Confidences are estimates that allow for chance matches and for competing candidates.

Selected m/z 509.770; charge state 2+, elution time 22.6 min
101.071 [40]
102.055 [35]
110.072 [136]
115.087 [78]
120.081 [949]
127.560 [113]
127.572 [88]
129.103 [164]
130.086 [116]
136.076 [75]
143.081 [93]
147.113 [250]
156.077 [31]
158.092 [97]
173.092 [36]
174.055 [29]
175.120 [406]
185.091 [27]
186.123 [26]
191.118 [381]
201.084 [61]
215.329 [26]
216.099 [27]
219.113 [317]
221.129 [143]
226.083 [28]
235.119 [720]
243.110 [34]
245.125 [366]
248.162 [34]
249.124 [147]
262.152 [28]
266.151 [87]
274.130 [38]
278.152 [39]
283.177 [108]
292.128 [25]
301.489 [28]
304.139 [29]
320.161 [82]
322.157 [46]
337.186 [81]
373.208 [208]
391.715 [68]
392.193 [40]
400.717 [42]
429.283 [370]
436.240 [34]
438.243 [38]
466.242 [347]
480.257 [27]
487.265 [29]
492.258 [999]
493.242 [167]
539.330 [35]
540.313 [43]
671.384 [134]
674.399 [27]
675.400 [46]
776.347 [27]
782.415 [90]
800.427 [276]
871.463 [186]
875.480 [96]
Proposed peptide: FAENQPK(+57.02)K (0.75)
Measured neutral mass: 1017.525 Da
Marked peaks:
101.071 [40] Imm-Q
102.055 [35] Imm-E
110.072 [136] n/a
115.087 [78] n/a
120.081 [949] Imm-F
127.560 [113] n/a
127.572 [88] n/a
129.103 [164] y1-H2O+
130.086 [116] y1-NH3+
136.076 [75] n/a
143.081 [93] n/a
147.113 [250] y1+
156.077 [31] n/a
158.092 [97] n/a
173.092 [36] n/a
174.055 [29] n/a
175.120 [406] n/a
185.091 [27] n/a
186.123 [26] n/a
191.118 [381] a2+
201.084 [61] n/a
215.329 [26] n/a
216.099 [27] n/a
219.113 [317] b2+
221.129 [143] n/a
226.083 [28] n/a
235.119 [720] n/a
243.110 [34] n/a
245.125 [366] n/a
248.162 [34] n/a
249.124 [147] n/a
262.152 [28] n/a
266.151 [87] n/a
274.130 [38] n/a
278.152 [39] n/a
283.177 [108] n/a
292.128 [25] n/a
301.489 [28] n/a
304.139 [29] n/a
320.161 [82] a3+
322.157 [46] n/a
337.186 [81] n/a
373.208 [208] n/a
391.715 [68] y6-H2O++
392.193 [40] n/a
400.717 [42] y6++
429.283 [370] y3+
436.240 [34] y7++
438.243 [38] n/a
466.242 [347] n/a
480.257 [27] n/a
487.265 [29] n/a
492.258 [999] n/a
493.242 [167] n/a
539.330 [35] y4-H2O+
540.313 [43] y4-NH3+
671.384 [134] y5+
674.399 [27] n/a
675.400 [46] n/a
776.347 [27] n/a
782.415 [90] y6-H2O+
800.427 [276] y6+
871.463 [186] y7+
875.480 [96] n/a

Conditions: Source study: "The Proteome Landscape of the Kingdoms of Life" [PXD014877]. The sample: organism: Gallus gallus; fraction: high-pH fraction 7. Cleavage enzyme: trypsin. Setup: Q Exactive, HCD.